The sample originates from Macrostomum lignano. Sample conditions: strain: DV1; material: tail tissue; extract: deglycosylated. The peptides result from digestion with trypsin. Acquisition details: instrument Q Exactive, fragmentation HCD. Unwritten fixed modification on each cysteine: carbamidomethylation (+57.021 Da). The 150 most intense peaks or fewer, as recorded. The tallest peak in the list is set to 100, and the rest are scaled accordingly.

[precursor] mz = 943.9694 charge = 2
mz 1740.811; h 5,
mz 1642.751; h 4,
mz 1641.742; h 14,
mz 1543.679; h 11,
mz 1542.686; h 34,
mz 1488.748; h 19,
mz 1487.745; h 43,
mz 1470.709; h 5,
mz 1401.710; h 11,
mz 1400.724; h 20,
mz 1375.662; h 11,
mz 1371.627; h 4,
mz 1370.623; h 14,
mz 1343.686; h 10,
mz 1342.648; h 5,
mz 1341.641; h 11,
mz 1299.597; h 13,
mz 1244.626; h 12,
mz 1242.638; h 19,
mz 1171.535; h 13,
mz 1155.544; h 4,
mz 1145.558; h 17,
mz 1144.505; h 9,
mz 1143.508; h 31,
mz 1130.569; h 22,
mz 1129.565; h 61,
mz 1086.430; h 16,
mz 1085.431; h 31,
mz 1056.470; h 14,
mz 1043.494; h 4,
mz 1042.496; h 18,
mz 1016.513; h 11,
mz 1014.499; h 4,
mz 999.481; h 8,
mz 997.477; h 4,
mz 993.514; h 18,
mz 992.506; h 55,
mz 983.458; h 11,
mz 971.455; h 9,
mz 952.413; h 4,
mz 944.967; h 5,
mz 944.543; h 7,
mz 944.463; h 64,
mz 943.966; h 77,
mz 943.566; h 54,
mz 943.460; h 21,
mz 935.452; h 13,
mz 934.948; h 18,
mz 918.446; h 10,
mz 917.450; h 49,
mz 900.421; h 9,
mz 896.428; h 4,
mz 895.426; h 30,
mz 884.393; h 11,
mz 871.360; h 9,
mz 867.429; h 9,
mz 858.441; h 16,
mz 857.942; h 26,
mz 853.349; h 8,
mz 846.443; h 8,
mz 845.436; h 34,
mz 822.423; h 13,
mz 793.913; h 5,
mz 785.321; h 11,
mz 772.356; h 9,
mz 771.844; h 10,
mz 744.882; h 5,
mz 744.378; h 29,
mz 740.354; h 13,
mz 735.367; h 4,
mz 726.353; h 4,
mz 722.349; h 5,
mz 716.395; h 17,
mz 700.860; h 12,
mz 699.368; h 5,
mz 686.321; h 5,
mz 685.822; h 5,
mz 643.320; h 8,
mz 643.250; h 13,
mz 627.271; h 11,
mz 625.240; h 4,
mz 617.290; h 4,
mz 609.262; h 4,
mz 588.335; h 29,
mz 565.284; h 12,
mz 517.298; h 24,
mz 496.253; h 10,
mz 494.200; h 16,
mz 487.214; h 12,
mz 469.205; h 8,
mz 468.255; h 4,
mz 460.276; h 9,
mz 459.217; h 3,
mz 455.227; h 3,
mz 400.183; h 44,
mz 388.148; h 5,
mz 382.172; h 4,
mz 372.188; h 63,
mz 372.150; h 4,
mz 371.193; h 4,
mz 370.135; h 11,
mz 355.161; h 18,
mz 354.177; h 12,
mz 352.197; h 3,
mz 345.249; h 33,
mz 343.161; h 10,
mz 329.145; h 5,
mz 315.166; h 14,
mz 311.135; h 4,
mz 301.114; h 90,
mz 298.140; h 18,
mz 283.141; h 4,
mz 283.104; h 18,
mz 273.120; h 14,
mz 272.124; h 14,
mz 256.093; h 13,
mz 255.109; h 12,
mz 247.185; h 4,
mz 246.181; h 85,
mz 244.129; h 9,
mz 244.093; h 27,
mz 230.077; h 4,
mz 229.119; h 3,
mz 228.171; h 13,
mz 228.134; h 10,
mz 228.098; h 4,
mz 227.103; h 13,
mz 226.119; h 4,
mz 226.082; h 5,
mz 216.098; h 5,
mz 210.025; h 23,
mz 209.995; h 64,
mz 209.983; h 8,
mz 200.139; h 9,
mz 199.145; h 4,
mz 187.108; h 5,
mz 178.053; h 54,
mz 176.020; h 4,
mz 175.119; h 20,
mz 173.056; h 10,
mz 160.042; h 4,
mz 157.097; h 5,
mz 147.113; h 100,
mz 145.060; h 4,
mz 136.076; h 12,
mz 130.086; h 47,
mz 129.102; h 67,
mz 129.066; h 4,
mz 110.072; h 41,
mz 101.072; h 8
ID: GDAGVSGTLHFEQAGDVVK
Confidence: 0.99
Also possible: none close
Elemental formula: C81H127N23O29 | Calculated monoisotopic mass: 1885.9170 Da | Bond coverage: 17 of 18 | Observed mass: 1885.924 Da
Ions assigned: [(101.072, "imm Q"), (110.072, "imm H"), (129.066, "int AG"), (129.102, "y1-H2O"), (130.086, "y1-NH3"), (145.060, "a2"), (147.113, "y1"), (157.097, "int GV"), (173.056, "b2"), (187.108, "int VS"), (199.145, "int VV"), (216.098, "a3"), (226.082, "b3-H2O"), (226.119, "int GVS-H2O"), (228.134, "int AGV"), (228.171, "y2-H2O"), (244.093, "b3"), (244.129, "int GVS"), (246.181, "y2"), (247.185, "y2 M+1"), (272.124, "int GDV"), (273.120, "a4"), (283.104, "b4-H2O"), (301.114, "b4"), (311.135, "int EQA-H2O"), (315.166, "int AGVS"), (329.145, "int EQA"), (343.161, "int DAGV"), (345.249, "y3"), (352.197, "int TLH"), (371.193, "int GDVV"), (372.150, "int QAGD"), (372.188, "a5"), (382.172, "b5-H2O"), (400.183, "b5"), (459.217, "a6"), (460.276, "y4"), (469.205, "b6-H2O"), (487.214, "b6"), (517.298, "y5"), (565.284, "y10²⁺"), (588.335, "y6"), (627.271, "b8-H2O"), (685.822, "b14²⁺"), (686.321, "b14²⁺ M+1"), (699.368, "y7-NH3"), (700.860, "y13²⁺"), (716.395, "y7"), (735.367, "y14-H2O²⁺"), (740.354, "b9-H2O"), (744.378, "y14²⁺"), (744.882, "y14²⁺ M+1"), (771.844, "b16²⁺"), (793.913, "y15²⁺"), (822.423, "y16²⁺"), (845.436, "y8"), (846.443, "y8 M+1"), (857.942, "y17²⁺"), (858.441, "y17²⁺ M+1"), (867.429, "a10"), (895.426, "b10"), (896.428, "b10 M+1"), (943.966, "precursor²⁺"), (944.463, "precursor²⁺ M+1"), (944.967, "precursor²⁺ M+2"), (992.506, "y9"), (993.514, "y9 M+1"), (1014.499, "a11"), (1042.496, "b11"), (1043.494, "b11 M+1"), (1129.565, "y10"), (1130.569, "y10 M+1"), (1171.535, "b12"), (1242.638, "y11"), (1299.597, "b13"), (1342.648, "a14"), (1343.686, "y12"), (1370.623, "b14"), (1371.627, "b14 M+1"), (1400.724, "y13"), (1470.709, "y14-NH3"), (1487.745, "y14"), (1488.748, "y14 M+1"), (1542.686, "b16"), (1543.679, "b16 M+1"), (1641.742, "b17"), (1642.751, "b17 M+1"), (1740.811, "b18")]